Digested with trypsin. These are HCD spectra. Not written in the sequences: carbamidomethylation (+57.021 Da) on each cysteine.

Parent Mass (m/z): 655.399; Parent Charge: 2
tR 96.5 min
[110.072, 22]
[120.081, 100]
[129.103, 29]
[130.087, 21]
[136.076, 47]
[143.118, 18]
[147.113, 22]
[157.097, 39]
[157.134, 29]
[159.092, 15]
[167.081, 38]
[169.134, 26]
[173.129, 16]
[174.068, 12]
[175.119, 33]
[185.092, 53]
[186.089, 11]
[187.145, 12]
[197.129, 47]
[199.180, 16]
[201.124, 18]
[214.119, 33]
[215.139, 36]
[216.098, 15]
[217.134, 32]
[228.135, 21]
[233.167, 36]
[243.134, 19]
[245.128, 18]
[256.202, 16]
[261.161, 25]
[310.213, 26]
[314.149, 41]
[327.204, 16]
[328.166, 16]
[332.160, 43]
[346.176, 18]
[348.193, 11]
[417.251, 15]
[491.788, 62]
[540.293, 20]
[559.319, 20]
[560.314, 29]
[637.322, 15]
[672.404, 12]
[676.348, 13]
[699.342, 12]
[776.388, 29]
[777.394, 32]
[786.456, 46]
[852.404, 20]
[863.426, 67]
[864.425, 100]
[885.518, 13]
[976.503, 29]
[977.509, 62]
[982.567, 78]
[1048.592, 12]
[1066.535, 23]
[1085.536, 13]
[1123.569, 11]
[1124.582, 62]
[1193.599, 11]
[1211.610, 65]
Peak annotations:
  147.113 y1 +K
  559.319 y5
  672.404 y6 +L
  786.456 y7 +N
  885.518 y8 +V
  982.567 y9 +P
  491.788 y9 2+
  215.139 b2 +LT
  129.103 y1-H2O
  130.087 y1-NH3
  201.124 y2-NH3
  197.129 b2-H2O
  310.213 b3-H2O
  187.145 a2
  327.204 int. VNL
ID: LTLPVNLVQNAK
How sure: 99%
Mods: none
Cleavages seen: 7 of 11
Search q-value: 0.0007
Neutral mass: 1308.783 Da
Order taken from the database: L1-T2, V8-A11